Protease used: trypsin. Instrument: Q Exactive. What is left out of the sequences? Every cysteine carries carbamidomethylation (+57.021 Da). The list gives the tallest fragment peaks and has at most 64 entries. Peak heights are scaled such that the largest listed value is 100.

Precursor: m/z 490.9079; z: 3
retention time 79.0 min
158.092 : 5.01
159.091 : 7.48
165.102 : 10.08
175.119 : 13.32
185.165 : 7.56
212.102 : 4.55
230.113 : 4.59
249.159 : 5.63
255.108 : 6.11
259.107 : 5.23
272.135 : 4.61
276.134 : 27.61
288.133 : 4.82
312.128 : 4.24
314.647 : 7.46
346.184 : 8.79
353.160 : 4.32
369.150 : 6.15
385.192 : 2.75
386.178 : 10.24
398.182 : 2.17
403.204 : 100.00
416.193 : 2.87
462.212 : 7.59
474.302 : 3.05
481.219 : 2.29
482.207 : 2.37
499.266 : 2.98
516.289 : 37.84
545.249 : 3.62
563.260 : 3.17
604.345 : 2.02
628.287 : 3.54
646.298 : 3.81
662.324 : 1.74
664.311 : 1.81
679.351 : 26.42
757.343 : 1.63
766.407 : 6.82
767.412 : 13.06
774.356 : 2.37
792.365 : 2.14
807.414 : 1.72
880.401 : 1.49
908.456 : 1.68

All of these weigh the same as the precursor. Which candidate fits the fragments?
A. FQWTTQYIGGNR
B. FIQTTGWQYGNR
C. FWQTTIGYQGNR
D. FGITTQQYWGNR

Answer: A, FQWTTQYIGGNR. Matches (b and y ions) = 13 for A, 4 for B, 8 for C and 3 for D.

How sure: firm, 99%
Labelled peaks:
175.119  y1
346.184  y3
403.204  y4
516.289  y5
679.351  y6
807.414  y7
908.456  y8
662.324  y11++
276.134  b2
462.212  b3
563.260  b4
664.311  b5
792.365  b6
158.092  y1-NH3
272.135  y2-NH3
385.192  y4-H2O
386.178  y4-NH3
499.266  y5-NH3
259.107  b2-NH3
545.249  b4-H2O
646.298  b5-H2O
774.356  b6-H2O
212.102  int. TQ-H2O
230.113  int. TQ
288.133  int. WT
398.182  int. QWT-H2O
416.193  int. QWT
159.091  imm(W)